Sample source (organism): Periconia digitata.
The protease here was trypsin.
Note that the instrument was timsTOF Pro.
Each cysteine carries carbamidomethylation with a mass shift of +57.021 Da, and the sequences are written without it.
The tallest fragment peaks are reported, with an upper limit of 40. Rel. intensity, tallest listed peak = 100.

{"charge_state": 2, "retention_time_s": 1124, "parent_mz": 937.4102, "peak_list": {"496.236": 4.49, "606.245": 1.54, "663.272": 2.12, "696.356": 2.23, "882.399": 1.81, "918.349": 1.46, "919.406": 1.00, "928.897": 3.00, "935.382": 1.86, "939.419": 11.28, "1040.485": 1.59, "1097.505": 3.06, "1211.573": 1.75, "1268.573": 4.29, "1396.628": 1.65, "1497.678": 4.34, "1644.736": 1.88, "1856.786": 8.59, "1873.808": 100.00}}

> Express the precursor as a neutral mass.
Subtract 1.00728 from the m/z and multiply the result by 2: 1872.806 Da.

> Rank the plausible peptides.
GGDFTQGNGTGGESIYGEK
Estimated probability: 99%

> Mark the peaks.
496.236 (y4) | 606.245 (b6) | 663.272 (b7) | 696.356 (y6) | 918.349 (b10-NH3) | 928.897 (parent-NH3^2) | 935.382 (b10) | 1040.485 (y10) | 1097.505 (y11) | 1268.573 (y13) | 1396.628 (y14) | 1497.678 (y15) | 1644.736 (y16) | 1873.808 (parent)

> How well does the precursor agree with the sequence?
The theoretical value, m/z 937.4136, yields a relative error of -3.6 ppm.

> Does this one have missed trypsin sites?
The peptide contains none.

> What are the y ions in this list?
y4, y6, y10, y11, y13, y14, y15 and y16.

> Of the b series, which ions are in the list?
b6, b7 and b10.